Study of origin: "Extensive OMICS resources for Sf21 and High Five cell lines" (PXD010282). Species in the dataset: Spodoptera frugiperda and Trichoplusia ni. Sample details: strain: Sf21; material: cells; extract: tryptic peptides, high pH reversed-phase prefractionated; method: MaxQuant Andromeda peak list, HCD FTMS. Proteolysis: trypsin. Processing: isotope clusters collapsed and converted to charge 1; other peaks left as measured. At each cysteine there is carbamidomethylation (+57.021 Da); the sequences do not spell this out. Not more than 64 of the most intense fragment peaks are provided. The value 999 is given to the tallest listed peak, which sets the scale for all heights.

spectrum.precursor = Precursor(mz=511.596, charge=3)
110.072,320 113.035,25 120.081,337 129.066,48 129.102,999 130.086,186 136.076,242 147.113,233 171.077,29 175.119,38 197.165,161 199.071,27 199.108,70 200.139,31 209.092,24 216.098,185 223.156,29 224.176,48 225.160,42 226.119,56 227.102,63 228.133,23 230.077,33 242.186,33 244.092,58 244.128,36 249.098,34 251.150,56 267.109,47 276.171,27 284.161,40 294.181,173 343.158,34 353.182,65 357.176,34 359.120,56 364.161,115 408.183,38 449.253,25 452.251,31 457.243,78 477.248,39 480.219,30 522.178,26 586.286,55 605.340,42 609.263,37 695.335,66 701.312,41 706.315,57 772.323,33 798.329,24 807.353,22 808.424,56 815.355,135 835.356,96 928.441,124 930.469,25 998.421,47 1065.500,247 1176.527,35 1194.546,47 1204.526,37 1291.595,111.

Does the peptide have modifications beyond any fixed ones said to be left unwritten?
None.

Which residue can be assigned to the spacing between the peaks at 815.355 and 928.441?
The peaks are 113.086 apart, matching leucine or isoleucine (L/I) with residue mass 113.084.

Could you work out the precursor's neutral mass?
Multiplying (m/z − 1.00728) by 3 gives a neutral mass of 1531.766 Da.

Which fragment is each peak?
ion	m/z
y1 +K	147.113
y2 +F	294.181
y3 +Y	457.243
y4 +E	586.286
y5 +D	701.312
y6 +N	815.355
y6^2	408.183
y7 +L	928.441
y8 +H	1065.500
y9 +E	1194.546
y10 +P	1291.595
b2 +KL	242.186
b5 +PEH	605.340
y1-H2O	129.102
y1-NH3	130.086
y2-H2O	276.171
y6-NH3	798.329
y9-H2O	1176.527
b2-H2O	224.176
b2-NH3	225.160
b8-NH3	930.469
internal PE-CO	199.108
internal LN-CO	200.139
internal PE-H2O	209.092
internal HL-CO	223.156
internal PE	227.102
internal LN	228.133
internal ND	230.077
internal EH-H2O	249.098
internal HL	251.150
internal EH	267.109
internal LND	343.158
internal NDE	359.120
internal PEH	364.161
internal LPEH	477.248
internal HLND	480.219
internal PEHLND	706.315
imm H	110.072
imm F	120.081
imm Y	136.076

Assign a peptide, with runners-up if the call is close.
{"KLPEHLNDEYFK": 0.99}

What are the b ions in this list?
b2 and b5.